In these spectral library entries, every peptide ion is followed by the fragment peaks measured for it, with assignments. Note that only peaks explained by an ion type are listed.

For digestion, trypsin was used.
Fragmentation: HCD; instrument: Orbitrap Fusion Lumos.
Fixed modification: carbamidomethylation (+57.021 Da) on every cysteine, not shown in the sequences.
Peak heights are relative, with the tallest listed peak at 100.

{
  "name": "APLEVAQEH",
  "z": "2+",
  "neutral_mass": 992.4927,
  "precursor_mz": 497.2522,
  "masses": [110.071, 141.102, 156.076, 169.097, 183.149, 211.144, 215.138, 243.133, 267.109, 282.181, 285.119, 340.186, 383.228, 411.223, 413.179, 439.255, 461.734, 484.214, 583.282, 694.314, 712.325, 807.395, 825.409, 922.456],
  "heights": [18, 61, 39, 48, 38, 28, 12, 11, 12, 13, 20, 24, 8, 18, 9, 12, 100, 51, 48, 21, 72, 8, 72, 8],
  "ion": ["immonium H", "a2", "y1", "b2", "int PL-28", "int PL", "int LE-28", "int LE", "y2-18", "b3", "y2", "int PLE", "a4", "b4", "y3", "int PLEV", "y8^2+", "y4", "y5", "y6-18", "y6", "y7-18", "y7", "y8"]
}
Assignment confidence: 0.99